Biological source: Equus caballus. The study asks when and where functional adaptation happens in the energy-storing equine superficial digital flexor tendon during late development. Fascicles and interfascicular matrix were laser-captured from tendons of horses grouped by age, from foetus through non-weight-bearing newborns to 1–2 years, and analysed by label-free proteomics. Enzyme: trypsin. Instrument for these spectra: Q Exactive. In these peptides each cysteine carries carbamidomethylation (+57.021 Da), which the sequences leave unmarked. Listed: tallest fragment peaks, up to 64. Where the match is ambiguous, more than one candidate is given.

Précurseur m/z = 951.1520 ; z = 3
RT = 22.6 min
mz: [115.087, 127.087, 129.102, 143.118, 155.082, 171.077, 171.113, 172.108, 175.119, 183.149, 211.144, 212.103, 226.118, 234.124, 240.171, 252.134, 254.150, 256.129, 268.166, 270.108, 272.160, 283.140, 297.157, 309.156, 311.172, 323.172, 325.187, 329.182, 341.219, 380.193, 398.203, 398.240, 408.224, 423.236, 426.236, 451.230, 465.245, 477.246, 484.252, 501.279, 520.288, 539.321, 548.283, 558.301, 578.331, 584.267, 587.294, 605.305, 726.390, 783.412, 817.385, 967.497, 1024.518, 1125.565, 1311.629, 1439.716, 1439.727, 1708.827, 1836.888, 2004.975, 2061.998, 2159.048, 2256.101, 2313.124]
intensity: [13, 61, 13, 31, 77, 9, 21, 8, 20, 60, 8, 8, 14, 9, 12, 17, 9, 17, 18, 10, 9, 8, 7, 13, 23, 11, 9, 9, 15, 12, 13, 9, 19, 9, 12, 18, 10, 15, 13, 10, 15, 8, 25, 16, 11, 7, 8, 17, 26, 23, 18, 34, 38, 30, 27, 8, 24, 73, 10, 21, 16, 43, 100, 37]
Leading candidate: GLTGPIGPPGPAGAPGDKGETGPSGPAGPTGAR
Certainty: confident
Also possible: n/a
Molecular formula: C122H195N37O42; Monoisotopic mass: 2850.4260 Da; Intensity explained: 85%; Backbone bonds with an ion: 21 of 32; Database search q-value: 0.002; Protein: Collagen type I alpha 1 chain (COL1A1, A0A9L0RB71); Taxon: Equus caballus; Neutral mass: 2850.434 Da
Matched peaks: 2256.101 y(26), 155.082 internal GP, 1708.827 y(19), 127.087 internal GP-CO, 183.149 internal PI-CO, 2159.048 y(25), 1024.518 y(12), 2313.124 y(27), 967.497 y(11), 143.118 a(2), 1125.565 y(13), 1311.629 y(15), 726.390 y(8), 1439.727 y(16), 311.172 b(4)-H2O, 783.412 y(9), 171.113 b(2), 2004.975 y(23), 175.119 y(1), 408.224 b(5)-H2O, 451.230 internal PGPAGA, 268.166 internal GPI, 256.129 internal TGP, 252.134 internal GPP, 558.301 y(6), 2061.998 y(24), 477.246 internal PPGPAG, 226.118 internal GPA, 309.156 internal GPPG, 398.203 internal PGDK, 484.252 y(11)++, 426.236 b(5), 380.193 internal PGPAG, 323.172 internal PGPA, 578.331 b(7)-H2O, 1836.888 y(21), 270.108 internal PGD, 501.279 y(5), 329.182 b(4), 272.160 b(3), 325.187 internal GPIG, 254.150 b(3)-H2O, 398.240 a(5), 539.321 b(6), 283.140 internal GPAG, 211.144 internal PI, 297.157 internal PAGA, 584.267 internal PGDKGE